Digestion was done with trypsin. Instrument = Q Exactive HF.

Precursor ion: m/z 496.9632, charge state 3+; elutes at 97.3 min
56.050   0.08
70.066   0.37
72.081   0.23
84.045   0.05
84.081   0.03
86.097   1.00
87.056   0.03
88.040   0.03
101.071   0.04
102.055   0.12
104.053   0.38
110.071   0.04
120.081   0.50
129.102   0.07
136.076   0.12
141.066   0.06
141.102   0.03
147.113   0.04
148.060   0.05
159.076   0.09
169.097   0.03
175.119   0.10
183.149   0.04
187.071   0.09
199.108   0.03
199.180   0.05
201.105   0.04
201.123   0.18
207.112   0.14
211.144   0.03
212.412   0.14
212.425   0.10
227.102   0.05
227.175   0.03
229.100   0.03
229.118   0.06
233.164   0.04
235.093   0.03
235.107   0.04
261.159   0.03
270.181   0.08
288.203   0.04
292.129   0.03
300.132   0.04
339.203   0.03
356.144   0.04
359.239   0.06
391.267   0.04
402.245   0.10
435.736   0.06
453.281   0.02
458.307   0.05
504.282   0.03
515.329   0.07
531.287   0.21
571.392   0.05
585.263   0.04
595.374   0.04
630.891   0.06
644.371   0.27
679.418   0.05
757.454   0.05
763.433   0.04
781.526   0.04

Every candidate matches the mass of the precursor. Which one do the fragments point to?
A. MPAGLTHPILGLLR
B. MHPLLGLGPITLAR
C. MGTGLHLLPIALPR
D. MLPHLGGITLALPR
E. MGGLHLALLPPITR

A
Totals of matched b and y ions: 10 for A, 3 for B, 3 for C, 2 for D and 2 for E.

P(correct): 99%
Interpreted peaks:
m/z 86.097: imm(L/I)
m/z 104.053: imm(M)
m/z 70.066: imm(P)
m/z 175.119: y1
m/z 630.891: y12²⁺
m/z 458.307: y4
m/z 679.418: y13²⁺
m/z 571.392: y5
m/z 781.526: y7
m/z 391.267: y7²⁺
m/z 110.071: imm(H)
m/z 288.203: y2
m/z 595.374: y11²⁺
m/z 201.105: a2
m/z 229.100: b2
m/z 339.203: int(PAGL)
m/z 453.281: y13³⁺
Likely interfering peptide: AYGVLLPEEGVALR, 3+, precursor 496.28. Ions: b2 235.107, b3 292.129, y3 359.239, b5 504.282, y5 515.329, y6 644.371